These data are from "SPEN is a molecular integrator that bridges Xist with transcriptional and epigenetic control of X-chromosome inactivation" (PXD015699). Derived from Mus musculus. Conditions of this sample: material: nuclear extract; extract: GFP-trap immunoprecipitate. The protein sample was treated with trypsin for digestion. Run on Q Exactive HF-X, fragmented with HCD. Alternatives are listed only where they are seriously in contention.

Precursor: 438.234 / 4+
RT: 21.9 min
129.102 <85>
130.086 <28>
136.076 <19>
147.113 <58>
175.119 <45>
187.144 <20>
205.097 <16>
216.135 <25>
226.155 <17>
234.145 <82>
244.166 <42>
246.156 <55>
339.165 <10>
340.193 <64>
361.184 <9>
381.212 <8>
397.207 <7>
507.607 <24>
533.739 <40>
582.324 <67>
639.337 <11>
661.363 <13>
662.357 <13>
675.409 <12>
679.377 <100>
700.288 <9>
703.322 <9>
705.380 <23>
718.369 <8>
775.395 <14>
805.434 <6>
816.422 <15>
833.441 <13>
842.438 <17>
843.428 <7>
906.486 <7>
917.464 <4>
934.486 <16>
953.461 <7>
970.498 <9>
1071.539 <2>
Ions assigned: y1 at 147.113 | y2 at 244.166 | y6 at 582.324 | y7 at 679.377 | y7^2 at 340.193 | y13^2 at 639.337 | y15^3 at 507.607 | b9 at 934.486 | b10 at 1071.539 | y1-18 at 129.102 | y1-17 at 130.086 | y2-18 at 226.155 | y7-18 at 661.363 | y7-17 at 662.357 | b9-17 at 917.464 | a9 at 906.486 | PGPS internal at 339.165
Assignment: TQSRPGGHLHPPGPSPK [0.90]
Elemental formula: C76H120N26O22
Monoisotopic mass: 1748.9070 Da
Matched intensity: 54%
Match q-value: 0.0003
Protein match: Protein Wiz (Wiz, O88286)
Location: 1125-1141
Taxon: Mus musculus
Measured neutral mass: 1748.907 Da
Residues the ladder does not order: T1-Q2, S3-R4, P5-L9, P12-S15